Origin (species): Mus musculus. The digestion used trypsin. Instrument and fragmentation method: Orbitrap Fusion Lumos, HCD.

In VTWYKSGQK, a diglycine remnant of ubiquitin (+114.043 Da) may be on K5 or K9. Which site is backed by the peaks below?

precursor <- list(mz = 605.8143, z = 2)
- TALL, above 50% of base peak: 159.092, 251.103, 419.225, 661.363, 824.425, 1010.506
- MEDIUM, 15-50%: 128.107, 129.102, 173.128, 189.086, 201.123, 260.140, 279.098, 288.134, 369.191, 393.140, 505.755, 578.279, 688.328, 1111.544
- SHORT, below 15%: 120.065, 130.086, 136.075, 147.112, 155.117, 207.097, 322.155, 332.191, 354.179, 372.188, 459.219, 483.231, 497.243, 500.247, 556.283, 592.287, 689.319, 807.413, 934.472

K5 is the modified position, so the peptide reads VTWYK(+114.04)SGQK. A modification at K5 accounts for y1 at 147.112, y3 at 332.191 and y4 at 419.225, whereas one at K9 does not.

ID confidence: 99%
Annotated peaks:
- 824.425: y6
- 159.092: W immonium
- 1010.506: y7
- 661.363: y5
- 419.225: y4
- 201.123: b2
- 173.128: a2
- 505.755: y7 2+
- 369.191: b3-H2O
- 1111.544: y8
- 288.134: TW internal
- 260.140: TW-CO internal
- 129.102: y1-H2O
- 556.283: y8 2+
- 147.112: y1
- 497.243: y7-NH3 2+
- 332.191: y3
- 136.075: Y immonium
- 592.287: WYK(+114.04) internal
- 130.086: y1-NH3